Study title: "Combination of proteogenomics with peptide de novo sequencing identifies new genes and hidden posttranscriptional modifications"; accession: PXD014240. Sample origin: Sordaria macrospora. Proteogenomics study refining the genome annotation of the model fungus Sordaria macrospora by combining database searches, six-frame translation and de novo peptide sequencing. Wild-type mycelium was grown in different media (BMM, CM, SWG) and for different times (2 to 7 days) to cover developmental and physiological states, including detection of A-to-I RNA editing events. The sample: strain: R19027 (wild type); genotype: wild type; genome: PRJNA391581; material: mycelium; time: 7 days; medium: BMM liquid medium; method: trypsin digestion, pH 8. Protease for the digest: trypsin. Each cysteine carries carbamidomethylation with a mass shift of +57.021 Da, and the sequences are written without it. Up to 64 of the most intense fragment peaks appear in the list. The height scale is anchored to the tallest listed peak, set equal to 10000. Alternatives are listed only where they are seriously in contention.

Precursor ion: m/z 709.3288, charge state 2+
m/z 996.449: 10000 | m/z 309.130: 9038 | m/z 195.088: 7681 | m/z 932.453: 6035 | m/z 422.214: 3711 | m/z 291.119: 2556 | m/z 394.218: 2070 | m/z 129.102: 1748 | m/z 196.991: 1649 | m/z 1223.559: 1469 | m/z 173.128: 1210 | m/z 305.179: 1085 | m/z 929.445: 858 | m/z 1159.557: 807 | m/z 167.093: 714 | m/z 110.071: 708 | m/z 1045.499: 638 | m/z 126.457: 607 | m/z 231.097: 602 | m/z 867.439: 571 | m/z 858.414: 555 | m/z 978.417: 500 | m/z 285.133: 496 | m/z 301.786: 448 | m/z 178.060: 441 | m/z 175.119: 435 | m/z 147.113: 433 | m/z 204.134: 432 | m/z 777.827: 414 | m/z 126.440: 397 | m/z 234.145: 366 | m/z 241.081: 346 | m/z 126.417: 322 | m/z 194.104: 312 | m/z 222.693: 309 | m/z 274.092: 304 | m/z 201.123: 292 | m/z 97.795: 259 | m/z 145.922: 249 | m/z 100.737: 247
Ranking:
1. GHNIPCTSM(+15.99)VTGK - 99%
Formula: C57H96N18O20S2; Precursor mass error: -4.2 ppm; Explained intensity: 78%; Bonds covered: 6 of 12; Protein: Pyrimidine-specific carbamoyl phosphate synthase-aspartate carbamoyl transferase (SMACR_00930, A0A8S8ZWV7); Residues: 325-337; Neutral mass: 1416.643 Da; Order not fixed by the main ion series: G1-H2, P5-V10
Interpreted peaks: 110.071: immonium H, 129.102: y(1)-H2O, 147.113: y(1), 167.093: a(2), 173.128: internal VT-CO, 195.088: b(2), 201.123: internal VT, 204.134: y(2), 291.119: b(3)-H2O, 305.179: y(3), 309.130: b(3), 394.218: a(4), 422.214: b(4), 932.453: y(9)-CH4SO, 996.449: y(9)